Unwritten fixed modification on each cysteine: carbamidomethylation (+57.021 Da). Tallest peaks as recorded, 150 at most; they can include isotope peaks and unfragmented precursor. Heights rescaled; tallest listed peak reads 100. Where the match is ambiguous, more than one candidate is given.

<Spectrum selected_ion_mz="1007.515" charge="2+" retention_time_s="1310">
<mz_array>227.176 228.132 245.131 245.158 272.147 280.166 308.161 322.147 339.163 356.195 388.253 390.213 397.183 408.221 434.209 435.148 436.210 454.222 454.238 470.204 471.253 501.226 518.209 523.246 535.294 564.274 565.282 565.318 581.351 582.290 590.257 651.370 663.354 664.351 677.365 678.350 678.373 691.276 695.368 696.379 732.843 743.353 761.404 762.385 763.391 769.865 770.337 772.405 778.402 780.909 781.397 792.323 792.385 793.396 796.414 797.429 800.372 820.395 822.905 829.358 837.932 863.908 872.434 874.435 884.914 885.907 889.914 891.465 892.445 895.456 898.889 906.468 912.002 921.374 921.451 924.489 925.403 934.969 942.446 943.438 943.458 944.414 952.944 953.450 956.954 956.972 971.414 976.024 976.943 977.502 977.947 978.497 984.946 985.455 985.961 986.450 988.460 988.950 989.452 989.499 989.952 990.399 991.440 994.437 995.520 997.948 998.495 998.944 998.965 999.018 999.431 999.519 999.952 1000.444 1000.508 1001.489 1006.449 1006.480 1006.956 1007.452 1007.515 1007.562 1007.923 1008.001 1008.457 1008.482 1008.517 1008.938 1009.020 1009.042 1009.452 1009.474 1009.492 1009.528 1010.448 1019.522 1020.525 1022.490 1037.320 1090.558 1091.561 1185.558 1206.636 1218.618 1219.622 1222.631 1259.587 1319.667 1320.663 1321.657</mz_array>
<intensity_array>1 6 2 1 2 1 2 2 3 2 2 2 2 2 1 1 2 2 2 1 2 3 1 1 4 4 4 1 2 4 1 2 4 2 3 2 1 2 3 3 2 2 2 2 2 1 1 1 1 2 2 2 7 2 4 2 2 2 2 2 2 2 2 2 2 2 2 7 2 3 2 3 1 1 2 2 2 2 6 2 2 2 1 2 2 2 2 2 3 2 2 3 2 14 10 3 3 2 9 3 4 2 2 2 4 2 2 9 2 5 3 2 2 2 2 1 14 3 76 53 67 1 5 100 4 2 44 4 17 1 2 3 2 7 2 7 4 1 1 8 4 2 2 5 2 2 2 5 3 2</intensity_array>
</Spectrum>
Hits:
- EPVQQLTQAQVEQM(+15.99)QLK (confidence 99%)
Modifications: oxidation on M14
Elemental formula: C85H144N24O30S
Monoisotopic mass: 2013.0201 Da
Matched intensity: 25%
Backbone bonds with an ion: 11 of 16
From protein: Spermidine synthase (Srm, Q64674)
Taxon: Mus musculus
Neutral mass: 2013.015 Da
Residues whose order the peaks leave open: E1-Q4, Q15-K17
Interpreted peaks: 1007.515 (precursor++), 1090.558 (y9), 891.465 (y7), 1019.522 (y8), 792.385 (y6), 1319.667 (y11), 1218.618 (y10), 999.018 (precursor-NH3++), 1020.525 (y8 iso1), 663.354 (y5), 1091.561 (y9 iso1), 564.274 (b5-H2O), 796.414 (b7), 995.520 (b9), 582.290 (b5), 535.294 (y4), 695.368 (b6), 677.365 (b6-H2O), 906.468 (b8-H2O), 978.497 (b9-NH3), 1320.663 (y11 iso1), 388.253 (y3), 454.222 (b4), 977.502 (b9-H2O), 1321.657 (y11 iso2), 1219.622 (y10 iso1), 356.195 (internal VQQ), 308.161 (b3-H2O), 999.519 (precursor-NH3++ iso1), 874.435 (y7-NH3), 1222.631 (b11), 924.489 (b8), 780.909 (y13++), 678.350 (b6-NH3), 772.405 (y13-NH3++), 778.402 (b7-H2O), 678.373 (b6-H2O iso1)

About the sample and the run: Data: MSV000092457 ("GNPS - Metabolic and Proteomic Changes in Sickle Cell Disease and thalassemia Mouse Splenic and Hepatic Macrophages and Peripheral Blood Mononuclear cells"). The sample was sourced from Mus musculus. Sample conditions: material: spleen macrophages; health: beta-thalassemia; genotype: Hbbth3/+ (heterozygous beta1/beta2 globin deletion). Proteins were cut into peptides with trypsin. Measurements were performed with timsTOF Pro 2 as the instrument.